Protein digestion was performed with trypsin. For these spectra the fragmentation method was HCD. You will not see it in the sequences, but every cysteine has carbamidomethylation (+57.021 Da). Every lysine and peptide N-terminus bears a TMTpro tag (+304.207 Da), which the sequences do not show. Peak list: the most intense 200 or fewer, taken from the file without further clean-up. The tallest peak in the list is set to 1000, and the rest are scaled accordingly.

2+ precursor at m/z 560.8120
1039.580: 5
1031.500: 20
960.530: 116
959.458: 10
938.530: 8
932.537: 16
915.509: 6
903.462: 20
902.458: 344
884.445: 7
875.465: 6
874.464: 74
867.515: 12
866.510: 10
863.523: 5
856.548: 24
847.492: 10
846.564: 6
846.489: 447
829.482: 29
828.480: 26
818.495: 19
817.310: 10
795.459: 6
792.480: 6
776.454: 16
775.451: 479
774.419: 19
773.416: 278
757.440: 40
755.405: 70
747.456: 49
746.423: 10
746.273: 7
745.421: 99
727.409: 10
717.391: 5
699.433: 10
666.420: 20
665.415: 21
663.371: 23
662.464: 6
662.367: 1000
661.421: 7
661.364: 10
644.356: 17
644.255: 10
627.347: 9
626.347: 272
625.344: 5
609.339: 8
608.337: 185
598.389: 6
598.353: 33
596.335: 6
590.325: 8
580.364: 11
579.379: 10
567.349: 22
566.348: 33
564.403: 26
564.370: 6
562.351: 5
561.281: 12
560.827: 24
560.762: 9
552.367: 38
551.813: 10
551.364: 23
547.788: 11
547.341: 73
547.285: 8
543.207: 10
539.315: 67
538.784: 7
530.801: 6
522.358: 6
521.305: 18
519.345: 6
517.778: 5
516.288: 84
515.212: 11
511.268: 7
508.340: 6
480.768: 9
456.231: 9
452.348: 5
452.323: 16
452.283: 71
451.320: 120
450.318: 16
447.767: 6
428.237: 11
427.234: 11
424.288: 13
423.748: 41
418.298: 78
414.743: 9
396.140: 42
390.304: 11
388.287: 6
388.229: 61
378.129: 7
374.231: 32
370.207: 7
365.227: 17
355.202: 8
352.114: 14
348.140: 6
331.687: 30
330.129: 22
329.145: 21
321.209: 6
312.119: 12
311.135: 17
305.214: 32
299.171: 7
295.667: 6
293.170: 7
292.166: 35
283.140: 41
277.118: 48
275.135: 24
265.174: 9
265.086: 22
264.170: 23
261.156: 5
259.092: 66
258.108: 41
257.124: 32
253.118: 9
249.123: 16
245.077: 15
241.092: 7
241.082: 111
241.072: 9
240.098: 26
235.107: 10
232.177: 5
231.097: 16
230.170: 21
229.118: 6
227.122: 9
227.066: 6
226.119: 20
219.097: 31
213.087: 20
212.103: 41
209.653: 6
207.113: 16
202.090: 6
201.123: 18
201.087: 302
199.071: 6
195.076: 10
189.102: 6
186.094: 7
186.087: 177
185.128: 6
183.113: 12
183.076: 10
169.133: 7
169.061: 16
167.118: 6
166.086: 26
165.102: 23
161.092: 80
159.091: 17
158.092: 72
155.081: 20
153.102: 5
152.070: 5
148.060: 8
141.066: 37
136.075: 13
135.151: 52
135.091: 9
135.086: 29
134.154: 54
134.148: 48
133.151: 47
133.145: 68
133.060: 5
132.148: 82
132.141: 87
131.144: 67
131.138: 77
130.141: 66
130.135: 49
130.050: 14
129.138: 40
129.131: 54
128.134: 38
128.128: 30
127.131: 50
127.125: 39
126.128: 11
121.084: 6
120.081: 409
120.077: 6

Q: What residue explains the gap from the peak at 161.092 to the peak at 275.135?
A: The gap equals 114.043 and corresponds to asparagine (N), which has a residue mass of 114.043.

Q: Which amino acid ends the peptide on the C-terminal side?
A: A = alanine.

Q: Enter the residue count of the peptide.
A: It contains 8 residues.

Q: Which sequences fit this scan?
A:
  LEDIANAA: near certain

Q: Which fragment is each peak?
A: reporter (126.13), reporter (127.13), reporter (127.13), reporter (128.13), reporter (128.13), reporter (129.13), reporter (129.14), reporter (130.14), reporter (130.14), reporter (131.14), reporter (131.14), reporter (132.14), reporter (132.15), reporter (133.15), reporter (133.15), reporter (134.15), reporter (134.15), reporter (135.15), y2 (161.09), y3-H2O (257.12), y3-NH3 (258.11), y3 (275.14), int IAN (299.17), cleaved tag (305.21), y4-NH3 (329.15), int IANA (370.21), a1 (390.30), b1 (418.30), a2 (519.35), b2 (547.34), b3-H2O (644.36), b3 (662.37), b3 iso1 (663.37), a4 (747.46), b4-H2O (757.44), b4 (775.45), b4 iso1 (776.45), a5 (818.50), b5-H2O (828.48), b5 (846.49), b5 iso1 (847.49), a6 (932.54), b6 (960.53)

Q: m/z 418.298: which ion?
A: The peak at m/z 418.298 comes from b1, that is, the first residue (L), charge 1+.

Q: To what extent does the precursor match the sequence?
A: The calculated m/z comes out at 560.8121, for an error of -0.2 ppm.